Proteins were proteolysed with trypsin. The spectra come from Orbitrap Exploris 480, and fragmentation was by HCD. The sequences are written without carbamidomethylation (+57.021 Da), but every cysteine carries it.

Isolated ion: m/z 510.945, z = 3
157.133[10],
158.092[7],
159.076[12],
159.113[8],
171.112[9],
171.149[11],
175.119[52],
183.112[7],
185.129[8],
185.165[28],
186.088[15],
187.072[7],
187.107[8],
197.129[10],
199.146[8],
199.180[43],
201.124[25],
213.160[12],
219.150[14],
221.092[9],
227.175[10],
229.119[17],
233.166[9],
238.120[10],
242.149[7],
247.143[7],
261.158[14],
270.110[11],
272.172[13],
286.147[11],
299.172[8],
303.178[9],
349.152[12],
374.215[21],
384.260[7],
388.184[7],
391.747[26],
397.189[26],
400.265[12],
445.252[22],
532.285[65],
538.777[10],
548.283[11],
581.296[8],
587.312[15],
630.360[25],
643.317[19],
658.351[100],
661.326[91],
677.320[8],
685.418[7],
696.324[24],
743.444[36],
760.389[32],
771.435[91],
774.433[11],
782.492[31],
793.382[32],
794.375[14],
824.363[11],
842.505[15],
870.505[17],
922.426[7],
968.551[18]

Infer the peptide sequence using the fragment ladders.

Precursor at m/z 510.945 and 3+, hence neutral mass 1529.813 Da.

y ladder, read from the C-terminal end, beginning with water plus a proton (19.018):
y1 175.119: +156.101 = R
y2 303.178: +128.059 = Q
y3 374.215: +71.037 = A
y4 445.252: +71.037 = A
y5 532.285: +87.033 = S
y6 661.326: +129.041 = E
y7 760.389: +99.063 = V
MH+ minus the last y ion: 770.43 = residues left unassigned

b series, N-terminal residue first, counted from a proton (1.007):
b? 587.312: +586.305 = residues left unassigned
b? 658.351: +71.039 = A
b? 771.435: +113.084 = L/I
b? 870.505: +99.070 = V

From these steps alone: [586.305 Da]ALVESAAQR. Read L as L or I.

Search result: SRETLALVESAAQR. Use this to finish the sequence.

The gap of 586.305 is SRETL, calculated 586.307.
Total: 1529.816 Da calculated, 1529.813 Da from the precursor.

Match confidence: firm
Interpreted peaks: internal LA-CO 157.133; y1-NH3+ 158.092; internal SA 159.076; y1+ 175.119; internal LA 185.129; internal LV-CO 185.165; internal VE-CO 201.124; internal LV 213.160; internal VE 229.119; y2-NH3+ 286.147; y2+ 303.178; y3+ 374.215; y4+ 445.252; y5+ 532.285; b5+ 587.312; a6+ 630.360; y6-H2O+ 643.317; b6+ 658.351; y6+ 661.326; a7+ 743.444; y7+ 760.389; b7+ 771.435; a8+ 842.505; b8+ 870.505